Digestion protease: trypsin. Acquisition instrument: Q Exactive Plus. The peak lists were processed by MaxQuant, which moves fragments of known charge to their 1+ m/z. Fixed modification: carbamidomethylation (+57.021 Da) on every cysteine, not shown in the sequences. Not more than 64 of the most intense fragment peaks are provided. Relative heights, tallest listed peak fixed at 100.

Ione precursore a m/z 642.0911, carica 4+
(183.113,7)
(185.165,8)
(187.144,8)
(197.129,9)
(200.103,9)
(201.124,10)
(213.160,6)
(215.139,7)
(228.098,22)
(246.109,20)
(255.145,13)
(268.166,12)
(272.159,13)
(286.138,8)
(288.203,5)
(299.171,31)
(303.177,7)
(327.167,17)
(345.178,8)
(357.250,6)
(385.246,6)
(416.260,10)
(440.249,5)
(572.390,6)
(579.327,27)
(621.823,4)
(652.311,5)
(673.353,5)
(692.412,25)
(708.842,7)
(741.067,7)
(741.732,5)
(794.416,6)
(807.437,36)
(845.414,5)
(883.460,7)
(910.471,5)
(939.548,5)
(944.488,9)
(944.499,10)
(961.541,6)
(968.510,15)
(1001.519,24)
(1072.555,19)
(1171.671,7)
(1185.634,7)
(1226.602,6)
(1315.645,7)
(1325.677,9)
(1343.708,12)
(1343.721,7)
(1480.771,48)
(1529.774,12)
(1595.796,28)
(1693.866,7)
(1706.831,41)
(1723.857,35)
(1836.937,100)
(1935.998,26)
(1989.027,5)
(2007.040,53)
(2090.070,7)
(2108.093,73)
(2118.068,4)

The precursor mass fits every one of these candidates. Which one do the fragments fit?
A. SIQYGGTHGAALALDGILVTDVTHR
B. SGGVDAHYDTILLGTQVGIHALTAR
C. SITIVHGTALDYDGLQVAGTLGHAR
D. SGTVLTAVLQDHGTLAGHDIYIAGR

D = SGTVLTAVLQDHGTLAGHDIYIAGR. Matched b and y fragment ions: 1 for A, 0 for B, 1 for C and 21 for D.

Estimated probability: 0.99
Ions assigned: int(TV-H2O) (183.113), int(VL-CO) (185.165), int(LT-CO) (187.144), int(LT-H2O) (197.129), int(TV) (201.124), int(VL) (213.160), int(LT) (215.139), b3-H2O (228.098), b3 (246.109), int(TAV) (272.159), y3 (303.177), b4-H2O (327.167), b4 (345.178), int(VLTA) (385.246), y4 (416.260), b5-H2O (440.249), y5 (579.327), y6 (692.412), y21 3+ (741.067), y7 (807.437), y8 (944.499), y18 2+ (968.510), y9 (1001.519), y10 (1072.555), y11 (1185.634), y13 (1343.708), y14 (1480.771), y15 (1595.796), y16-NH3 (1706.831), y16 (1723.857), y17 (1836.937), y18 (1935.998), y19-H2O (1989.027), y19 (2007.040), y20-H2O (2090.070), y20 (2108.093)